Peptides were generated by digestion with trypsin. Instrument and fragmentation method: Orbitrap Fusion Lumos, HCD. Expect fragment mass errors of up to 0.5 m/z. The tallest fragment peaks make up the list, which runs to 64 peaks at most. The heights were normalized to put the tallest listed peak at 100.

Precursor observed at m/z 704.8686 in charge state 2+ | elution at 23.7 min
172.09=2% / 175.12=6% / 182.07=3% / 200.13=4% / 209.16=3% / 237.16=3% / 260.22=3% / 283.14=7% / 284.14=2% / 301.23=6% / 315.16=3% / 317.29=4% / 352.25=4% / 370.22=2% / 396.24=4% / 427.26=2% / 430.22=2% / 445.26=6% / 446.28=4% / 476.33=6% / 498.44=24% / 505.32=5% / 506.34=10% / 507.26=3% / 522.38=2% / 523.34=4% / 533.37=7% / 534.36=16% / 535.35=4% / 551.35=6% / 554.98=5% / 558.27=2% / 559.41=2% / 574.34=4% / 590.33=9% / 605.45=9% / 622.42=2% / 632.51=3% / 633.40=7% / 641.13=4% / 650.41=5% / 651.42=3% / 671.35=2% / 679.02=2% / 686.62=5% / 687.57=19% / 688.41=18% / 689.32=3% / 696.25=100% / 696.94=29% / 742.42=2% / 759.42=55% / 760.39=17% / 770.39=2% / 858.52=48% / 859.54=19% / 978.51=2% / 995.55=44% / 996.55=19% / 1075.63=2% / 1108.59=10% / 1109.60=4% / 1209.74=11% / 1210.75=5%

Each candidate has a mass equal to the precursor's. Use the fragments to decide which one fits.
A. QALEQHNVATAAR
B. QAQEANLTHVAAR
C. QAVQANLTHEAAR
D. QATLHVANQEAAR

D, sequence QATLHVANQEAAR.

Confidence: 99%
Matched peaks:
  696.25 parent-18(2+)
  759.42 y_7
  858.52 y_8
  995.55 y_9
  498.44 y_9(2+)
  996.55 y_9 isotope
  859.54 y_8 isotope
  688.41 y_6
  760.39 y_7 isotope
  534.36 b_5-17
  1209.74 y_11
  1108.59 y_10
  605.45 y_11(2+)
  633.40 b_6-17
  283.14 b_3-18
  533.37 b_5-18
  551.35 b_5
  175.12 y_1
  301.23 b_3
  1210.75 y_11 isotope
  650.41 b_6
  554.98 y_10(2+)
  200.13 b_2
  317.29 y_3
  1109.60 y_10 isotope
  396.24 b_4-18
  535.35 b_5-17 isotope
  446.28 y_4
  574.34 y_5
  523.34 a_5
  689.32 y_6 isotope
  182.07 b_2-18
  651.42 b_6 isotope
  978.51 y_9-17
  622.42 a_6
  1075.63 b_10-17
  172.09 a_2
  742.42 y_7-17
  671.35 y_6-17